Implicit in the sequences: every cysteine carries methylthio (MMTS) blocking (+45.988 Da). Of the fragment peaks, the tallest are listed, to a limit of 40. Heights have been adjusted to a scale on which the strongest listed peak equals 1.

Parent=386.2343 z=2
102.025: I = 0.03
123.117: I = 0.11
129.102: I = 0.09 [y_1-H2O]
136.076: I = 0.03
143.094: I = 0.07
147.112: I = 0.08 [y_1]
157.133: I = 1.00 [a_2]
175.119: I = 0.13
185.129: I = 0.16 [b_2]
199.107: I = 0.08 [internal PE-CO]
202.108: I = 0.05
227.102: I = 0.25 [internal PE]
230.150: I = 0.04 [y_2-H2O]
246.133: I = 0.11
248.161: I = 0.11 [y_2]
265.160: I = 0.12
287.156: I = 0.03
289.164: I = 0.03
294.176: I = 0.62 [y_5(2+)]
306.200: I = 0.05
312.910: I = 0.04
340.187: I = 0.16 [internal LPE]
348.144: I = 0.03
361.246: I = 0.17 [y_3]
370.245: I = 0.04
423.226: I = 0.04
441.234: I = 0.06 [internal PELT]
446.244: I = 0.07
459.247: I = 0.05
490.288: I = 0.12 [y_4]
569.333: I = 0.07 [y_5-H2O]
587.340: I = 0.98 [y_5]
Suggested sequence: ALPELTK
Reliability: very strong
Molecular formula: C35H62N8O11
Error: +0.3 ppm
Matched intensity: 80%
Bond coverage: 5 of 6
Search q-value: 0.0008

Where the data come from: Organism: Homo sapiens. Sample details: material: amniotic fluid. For digestion, trypsin was used. The instrument used was Orbitrap Exploris 480.